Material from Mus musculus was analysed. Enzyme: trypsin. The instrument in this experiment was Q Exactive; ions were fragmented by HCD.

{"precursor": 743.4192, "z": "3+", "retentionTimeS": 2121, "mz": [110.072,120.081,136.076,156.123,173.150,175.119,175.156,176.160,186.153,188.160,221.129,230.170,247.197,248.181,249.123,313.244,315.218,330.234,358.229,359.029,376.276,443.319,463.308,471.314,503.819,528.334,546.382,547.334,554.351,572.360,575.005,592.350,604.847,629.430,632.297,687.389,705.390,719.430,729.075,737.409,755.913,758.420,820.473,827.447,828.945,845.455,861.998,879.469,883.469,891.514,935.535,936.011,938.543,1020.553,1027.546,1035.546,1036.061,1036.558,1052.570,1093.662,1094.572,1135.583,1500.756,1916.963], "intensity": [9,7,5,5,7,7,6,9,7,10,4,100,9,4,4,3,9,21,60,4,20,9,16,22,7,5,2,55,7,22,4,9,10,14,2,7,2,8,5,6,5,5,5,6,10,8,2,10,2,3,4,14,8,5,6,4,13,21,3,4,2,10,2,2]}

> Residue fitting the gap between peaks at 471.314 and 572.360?
The gap comes to 101.046. The residue that fits is threonine (T), residue mass 101.048.

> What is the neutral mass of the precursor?
Applying (m/z − 1.00728) × 3 yields 2227.236 Da.

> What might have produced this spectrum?
[+229.1629]-QLTFTAEDSGK[+229.1629]ESK[+229.1629] (99%)

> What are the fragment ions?
y_1 +K[+229.1629] = 376.276, y_2 +S = 463.308, y_3 +E = 592.350, y_5^2 +GK[+229.1629] = 503.819, y_6 +S = 1093.662, y_6^2 = 547.334, y_7^2 +D = 604.847, y_11^2 = 828.945, y_12^2 +T = 879.469, y_13^2 +L = 936.011, b_1 +[+229.1629]-Q = 358.229, b_2 +L = 471.314, b_3 +T = 572.360, b_4 +F = 719.430, b_5 +T = 820.473, b_6 +A = 891.514, b_7 +E = 1020.553, b_8 +D = 1135.583, b_12^2 = 883.469, b_3-18 = 554.351, a_1 = 330.234, a_2 = 443.319, precursor-18^3 = 737.409, internal TF-28 = 221.129, internal TF = 249.123, imm(F) = 120.081, whole tag = 230.170

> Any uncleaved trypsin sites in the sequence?
1 found, after K11.

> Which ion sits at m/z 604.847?
The ion at m/z 604.847 is y_7^2, corresponding to the last 7 residues (DSGKESK), charge 2+.

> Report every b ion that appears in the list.
b1, b2, b3, b4, b5, b6, b7, b8 and b12.